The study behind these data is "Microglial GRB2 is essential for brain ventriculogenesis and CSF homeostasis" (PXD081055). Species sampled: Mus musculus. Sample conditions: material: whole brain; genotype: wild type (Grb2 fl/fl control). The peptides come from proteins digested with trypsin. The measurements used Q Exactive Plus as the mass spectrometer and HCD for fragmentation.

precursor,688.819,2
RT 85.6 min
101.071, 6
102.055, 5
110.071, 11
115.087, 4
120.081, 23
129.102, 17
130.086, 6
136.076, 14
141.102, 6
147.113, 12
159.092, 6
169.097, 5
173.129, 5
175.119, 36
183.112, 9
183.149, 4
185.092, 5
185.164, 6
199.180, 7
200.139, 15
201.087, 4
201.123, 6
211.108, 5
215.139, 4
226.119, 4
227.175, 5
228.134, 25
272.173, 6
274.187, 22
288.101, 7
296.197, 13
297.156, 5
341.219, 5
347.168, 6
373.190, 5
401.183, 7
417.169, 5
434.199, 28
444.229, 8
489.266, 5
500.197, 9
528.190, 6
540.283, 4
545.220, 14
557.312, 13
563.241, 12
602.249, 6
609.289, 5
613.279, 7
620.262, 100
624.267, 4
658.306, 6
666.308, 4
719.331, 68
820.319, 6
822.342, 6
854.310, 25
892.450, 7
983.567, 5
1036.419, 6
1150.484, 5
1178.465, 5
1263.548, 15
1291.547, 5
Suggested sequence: TAEDQGVDEKER
Certainty: 90%
Mods: none
Calculated monoisotopic mass: 1375.6216 Da
Backbone bonds with an ion: 4 of 11
Organism: Mus musculus
Residues the ladder does not order: T1-D4, V7-E11
Identified fragments:
y1: 175.119
b5: 545.220
b6: 602.249
immonium Q: 101.071
b5-17: 528.190
y5-18: 658.306
immonium E: 102.055
b4: 417.169